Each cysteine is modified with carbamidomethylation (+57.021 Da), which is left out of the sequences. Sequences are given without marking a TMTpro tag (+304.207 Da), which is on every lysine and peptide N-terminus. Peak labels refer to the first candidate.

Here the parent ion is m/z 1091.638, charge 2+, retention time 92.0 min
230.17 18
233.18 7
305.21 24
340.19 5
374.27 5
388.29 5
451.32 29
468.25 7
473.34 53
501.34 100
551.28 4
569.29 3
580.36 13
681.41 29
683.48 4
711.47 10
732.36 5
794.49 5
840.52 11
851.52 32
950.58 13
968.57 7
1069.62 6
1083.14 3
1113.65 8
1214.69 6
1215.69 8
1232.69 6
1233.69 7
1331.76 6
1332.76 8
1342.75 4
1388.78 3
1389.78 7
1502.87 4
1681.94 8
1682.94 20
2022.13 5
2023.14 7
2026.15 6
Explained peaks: [(501.34, "b2"), (473.34, "a2"), (851.52, "y5"), (451.32, "y1"), (681.41, "y3"), (305.21, "tag ion"), (580.36, "y2"), (950.58, "y6"), (840.52, "b5"), (711.47, "b4"), (1215.69, "y8 isotope"), (1332.76, "b9 isotope"), (1113.65, "y7"), (1681.94, "y12"), (968.57, "b6"), (1233.69, "b8 isotope"), (468.25, "internal-PLEQ"), (1214.69, "y8"), (1069.62, "b7"), (1331.76, "b9"), (1232.69, "b8"), (794.49, "y4"), (374.27, "a1"), (732.36, "internal-PLEQTY"), (340.19, "internal-PLE"), (683.48, "a4"), (1342.75, "y9"), (1388.78, "b10"), (569.29, "internal-PLEQT")]
Proposed peptide: PVPLEQTYVGITEK
ID confidence: 99%
Mods: only the fixed ones | Elemental formula: C88[13C]14H166N18[15N]4O29 | Calculated mass: 2181.2542 Da | Bonds covered: 11 of 13 | From protein: U5 small nuclear ribonucleoprotein 200 kDa helicase (SNRNP200, O75643) | Location: 682-695 | Neutral mass: 2181.261 Da

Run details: Sample details: organism: Homo sapiens; influenza A virus; strain: A549; material: cells; fraction: F14. The digestion used trypsin. Acquired with HCD fragmentation.